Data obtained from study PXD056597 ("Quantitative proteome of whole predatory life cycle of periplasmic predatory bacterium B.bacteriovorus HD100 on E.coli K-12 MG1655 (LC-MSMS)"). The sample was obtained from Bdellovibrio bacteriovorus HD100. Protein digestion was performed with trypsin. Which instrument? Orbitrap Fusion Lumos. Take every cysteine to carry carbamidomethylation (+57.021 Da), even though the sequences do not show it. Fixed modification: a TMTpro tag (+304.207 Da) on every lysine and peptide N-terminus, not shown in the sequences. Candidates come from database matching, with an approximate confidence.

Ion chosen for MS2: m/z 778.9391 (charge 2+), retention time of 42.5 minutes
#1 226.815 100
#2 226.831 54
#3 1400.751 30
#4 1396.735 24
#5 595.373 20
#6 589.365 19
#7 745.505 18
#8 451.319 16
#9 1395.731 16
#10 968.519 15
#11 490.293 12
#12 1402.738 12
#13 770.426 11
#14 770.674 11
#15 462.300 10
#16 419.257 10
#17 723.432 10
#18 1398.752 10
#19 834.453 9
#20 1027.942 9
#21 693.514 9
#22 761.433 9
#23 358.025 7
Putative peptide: NAVNMQGSK (99%)
Chemical formula: C53[13C]14H115N15[15N]4O20S
Monoisotopic mass: 1555.8638 Da
Mass error: -0.1 ppm
Share of listed intensity explained: 30%
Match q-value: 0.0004
Protein match: Cell wall surface anchor family protein (Bd0704, Q6MPY4)
Observed mass: 1555.864 Da
Order not fixed by the main ion series: N4-M5, G7-S8
Peaks accounted for: b1 at 419.257, y1 at 451.319, a2 at 462.300, b2 at 490.293, b3 at 589.365, y3 at 595.373, y4 at 723.432, precursor-NH3++ at 770.426, b5 at 834.453, y6 at 968.519